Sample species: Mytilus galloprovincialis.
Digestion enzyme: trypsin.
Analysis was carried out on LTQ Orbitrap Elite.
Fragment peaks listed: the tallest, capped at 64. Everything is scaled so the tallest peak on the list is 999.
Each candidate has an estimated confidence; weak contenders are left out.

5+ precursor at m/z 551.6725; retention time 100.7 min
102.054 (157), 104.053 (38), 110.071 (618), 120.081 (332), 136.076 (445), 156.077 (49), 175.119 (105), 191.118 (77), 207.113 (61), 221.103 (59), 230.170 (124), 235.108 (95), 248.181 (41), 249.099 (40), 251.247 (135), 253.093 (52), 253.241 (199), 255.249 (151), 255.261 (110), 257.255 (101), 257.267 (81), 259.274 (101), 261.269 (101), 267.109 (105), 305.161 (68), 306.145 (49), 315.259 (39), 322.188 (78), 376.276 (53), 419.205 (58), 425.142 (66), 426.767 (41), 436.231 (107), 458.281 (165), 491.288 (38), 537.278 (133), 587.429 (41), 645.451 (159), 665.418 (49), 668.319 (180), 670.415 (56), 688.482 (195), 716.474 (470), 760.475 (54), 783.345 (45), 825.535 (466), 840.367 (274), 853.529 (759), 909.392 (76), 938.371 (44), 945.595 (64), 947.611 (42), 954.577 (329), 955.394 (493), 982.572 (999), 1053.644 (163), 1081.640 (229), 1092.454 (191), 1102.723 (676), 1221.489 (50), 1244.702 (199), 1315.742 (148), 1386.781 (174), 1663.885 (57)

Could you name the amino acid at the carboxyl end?
R (arginine).

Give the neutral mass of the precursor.
It is 2753.326 Da, since (m/z − 1.00728) × 5 gives that value.

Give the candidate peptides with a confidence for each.
  (+229.16)-K(+229.16)EHEVYAAFEHN(+0.98)GDMTNFR 0.99

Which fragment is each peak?
y1+ 175.12; y2+ 322.19; y3+ 436.23; y4+ 537.28; y5+ 668.32; y6+ 783.35; y7+ 840.37; y8+ 955.39; y9+ 1092.45; y10+ 1221.49; b1+ 587.43; b2+ 716.47; b3+ 853.53; b4+ 982.57; b5+ 1081.64; b6+ 1244.70; b7+ 1315.74; b8+ 1386.78; y2-NH3+ 305.16; y3-NH3+ 419.21; y8-NH3+ 938.37; a2+ 688.48; a3+ 825.54; a4+ 954.58; a5+ 1053.64; internal YA-CO 207.11; internal YA 235.11; internal EH-H2O 249.10; internal HN(+0.98) 253.09; internal EH 267.11; internal YAA 306.15; internal HN(+0.98)GD 425.14; E immonium 102.05; M immonium 104.05; H immonium 110.07; F immonium 120.08; Y immonium 136.08; intact tag 230.17

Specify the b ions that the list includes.
b1, b2, b3, b4, b5, b6, b7 and b8.

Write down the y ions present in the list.
y1, y2, y3, y4, y5, y6, y7, y8, y9 and y10.

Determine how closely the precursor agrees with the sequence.
With a calculated m/z of 551.6727, the error comes to -0.4 ppm.

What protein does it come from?
VWFD domain-containing protein (MGAL_10B092382A, A0A8B6HNF8), residues 1039 to 1057; it is shared, with other genes numbering 1.